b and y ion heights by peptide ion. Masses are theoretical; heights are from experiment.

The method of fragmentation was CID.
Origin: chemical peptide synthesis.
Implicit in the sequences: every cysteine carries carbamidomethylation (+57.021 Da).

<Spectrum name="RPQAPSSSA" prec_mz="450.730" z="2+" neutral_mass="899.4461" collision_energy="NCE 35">
<mz>177.087 254.161 264.119 351.151 362.690 382.220 406.206 519.241 550.310 637.342 647.299 724.374 811.406</mz>
<RelativeIntensity>0.211 0.290 0.079 0.026 0.053 0.158 1.000 0.145 0.079 0.224 0.092 0.500 0.132</RelativeIntensity>
<assignment>"y2" "b2" "y3" "y4" "b7++" "b3" "b8++" "y6" "b5" "b6" "y7" "b7" "b8"</assignment>
</Spectrum>

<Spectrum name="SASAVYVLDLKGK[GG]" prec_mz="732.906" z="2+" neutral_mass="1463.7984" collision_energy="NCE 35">
<mz>246.108 261.156 317.146 318.177 416.214 443.771 446.272 525.303 559.356 574.837 579.277 602.832 610.356 653.872 674.383 678.346 689.390 787.467 791.430 886.536 906.457 1019.541 1049.599 1147.636 1148.667 1204.657 1219.704</mz>
<RelativeIntensity>0.020 0.080 0.070 0.280 0.180 0.010 0.350 0.020 0.480 0.030 0.180 0.020 0.050 0.120 0.850 0.250 0.040 0.860 0.120 0.590 0.210 0.210 1.000 0.070 0.160 0.070 0.020</RelativeIntensity>
<assignment>"b3" "y1" "b4" "y2" "b5" "y7++" "y3" "y8++" "y4" "y9++" "b6" "b12++" "y10++" "y11++" "y5" "b7" "y12++" "y6" "b8" "y7" "b9" "b10" "y8" "b11" "y9" "b12" "y10"</assignment>
</Spectrum>

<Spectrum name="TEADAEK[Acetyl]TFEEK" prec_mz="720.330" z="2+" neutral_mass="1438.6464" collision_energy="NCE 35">
<mz>231.098 276.155 302.135 394.177 405.198 412.213 417.162 488.199 512.253 518.235 552.266 569.767 605.285 617.241 647.278 653.314 669.807 787.347 823.420 888.395 952.462 1023.499 1035.463 1138.526 1164.505 1209.563 1293.548</mz>
<RelativeIntensity>0.230 0.040 0.170 0.010 0.020 0.040 0.230 0.240 0.020 0.040 0.060 0.060 0.360 0.630 0.110 0.130 0.060 0.040 0.980 0.060 0.850 0.550 0.030 0.560 0.050 1.000 0.110</RelativeIntensity>
<assignment>"b2" "y2" "b3" "b7++" "y3" "y6++" "b4" "b5" "y8++" "b9++" "y4" "y9++" "y10++" "b6" "b11++" "y5" "y11++" "b7" "y6" "b8" "y7" "y8" "b9" "y9" "b10" "y10" "b11"</assignment>
</Spectrum>

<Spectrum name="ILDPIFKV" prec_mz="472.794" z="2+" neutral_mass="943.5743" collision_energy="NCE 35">
<mz>227.175 246.181 342.202 359.710 393.250 414.255 416.252 506.334 552.339 603.386 699.408 718.413 827.503 831.497</mz>
<RelativeIntensity>0.310 0.040 0.310 0.070 0.040 0.050 0.020 0.010 0.040 0.450 0.110 1.000 0.050 0.050</RelativeIntensity>
<assignment>"b2" "y2" "b3" "y6++" "y3" "b7++" "y7++" "y4" "b5" "y5" "b6" "y6" "b7" "y7"</assignment>
</Spectrum>

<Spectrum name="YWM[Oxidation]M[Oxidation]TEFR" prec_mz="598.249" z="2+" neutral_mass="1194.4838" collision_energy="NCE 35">
<mz>175.119 276.642 322.187 350.150 423.678 451.230 497.185 516.718 552.278 644.221 699.313 745.268 846.348 874.311 1021.379 1032.428</mz>
<RelativeIntensity>0.040 0.030 0.360 0.320 0.120 0.110 0.120 0.400 0.180 0.050 0.290 0.040 1.000 0.060 0.060 0.030</RelativeIntensity>
<assignment>"y1" "y4++" "y2" "b2" "y6++" "y3" "b3" "y7++" "y4" "b4" "y5" "b5" "y6" "b6" "b7" "y7"</assignment>
</Spectrum>

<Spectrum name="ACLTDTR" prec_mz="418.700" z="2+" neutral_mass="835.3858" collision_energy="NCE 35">
<mz>232.075 276.167 345.159 383.182 391.194 446.207 492.241 561.234 605.325</mz>
<RelativeIntensity>0.450 0.420 0.250 0.100 0.090 0.040 0.550 0.280 1.000</RelativeIntensity>
<assignment>"b2" "y2" "b3" "y6++" "y3" "b4" "y4" "b5" "y5"</assignment>
</Spectrum>